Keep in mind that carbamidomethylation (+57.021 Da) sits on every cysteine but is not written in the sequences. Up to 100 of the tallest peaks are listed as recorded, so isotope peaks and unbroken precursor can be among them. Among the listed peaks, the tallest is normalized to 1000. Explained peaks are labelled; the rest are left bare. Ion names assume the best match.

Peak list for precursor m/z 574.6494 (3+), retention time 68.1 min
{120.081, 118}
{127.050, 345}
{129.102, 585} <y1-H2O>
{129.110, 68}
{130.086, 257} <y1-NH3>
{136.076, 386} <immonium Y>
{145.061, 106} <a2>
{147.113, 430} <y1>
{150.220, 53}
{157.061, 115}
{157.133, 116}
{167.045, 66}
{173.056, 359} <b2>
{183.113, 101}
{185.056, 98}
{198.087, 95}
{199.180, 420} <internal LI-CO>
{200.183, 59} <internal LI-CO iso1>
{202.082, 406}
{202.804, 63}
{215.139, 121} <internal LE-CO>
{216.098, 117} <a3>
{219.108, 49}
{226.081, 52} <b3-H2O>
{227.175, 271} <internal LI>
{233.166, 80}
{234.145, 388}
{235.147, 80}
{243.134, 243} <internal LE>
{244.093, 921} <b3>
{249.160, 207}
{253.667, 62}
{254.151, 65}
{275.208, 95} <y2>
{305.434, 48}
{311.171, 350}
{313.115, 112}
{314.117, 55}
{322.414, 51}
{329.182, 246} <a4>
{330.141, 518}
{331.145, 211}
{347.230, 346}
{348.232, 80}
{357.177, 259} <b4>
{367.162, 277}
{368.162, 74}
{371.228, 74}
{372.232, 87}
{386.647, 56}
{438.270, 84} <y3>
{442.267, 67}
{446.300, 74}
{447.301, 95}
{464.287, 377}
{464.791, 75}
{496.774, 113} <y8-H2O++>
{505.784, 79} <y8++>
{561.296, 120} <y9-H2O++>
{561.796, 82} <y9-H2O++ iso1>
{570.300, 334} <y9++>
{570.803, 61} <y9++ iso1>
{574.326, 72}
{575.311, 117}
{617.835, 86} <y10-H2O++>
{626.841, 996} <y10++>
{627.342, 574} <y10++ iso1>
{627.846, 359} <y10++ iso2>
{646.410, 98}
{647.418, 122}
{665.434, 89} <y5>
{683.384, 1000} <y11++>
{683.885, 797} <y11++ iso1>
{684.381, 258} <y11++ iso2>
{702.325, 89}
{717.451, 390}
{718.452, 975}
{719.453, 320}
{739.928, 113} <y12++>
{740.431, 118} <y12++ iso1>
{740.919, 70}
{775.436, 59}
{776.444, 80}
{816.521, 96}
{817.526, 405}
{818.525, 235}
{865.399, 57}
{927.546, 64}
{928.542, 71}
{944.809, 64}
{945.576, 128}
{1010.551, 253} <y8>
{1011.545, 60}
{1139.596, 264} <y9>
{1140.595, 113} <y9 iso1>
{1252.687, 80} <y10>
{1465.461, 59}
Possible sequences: {"GDALILEETDKVYKK": "99%"}
PTMs: none; Molecular formula: C77H128N18O26; Explained intensity: 54%; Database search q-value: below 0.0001; Source protein: Peptidase M24 domain-containing protein (NEMVEDRAFT_v1g171629, A7SKM1); Residues: 56-70

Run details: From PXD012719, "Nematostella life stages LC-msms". In terms of species, the sample is from Nematostella vectensis. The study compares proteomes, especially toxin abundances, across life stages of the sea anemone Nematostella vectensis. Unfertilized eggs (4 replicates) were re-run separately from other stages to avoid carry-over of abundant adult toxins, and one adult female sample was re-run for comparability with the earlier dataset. Proteins were subjected to digestion with trypsin. Measured on Q Exactive (HCD).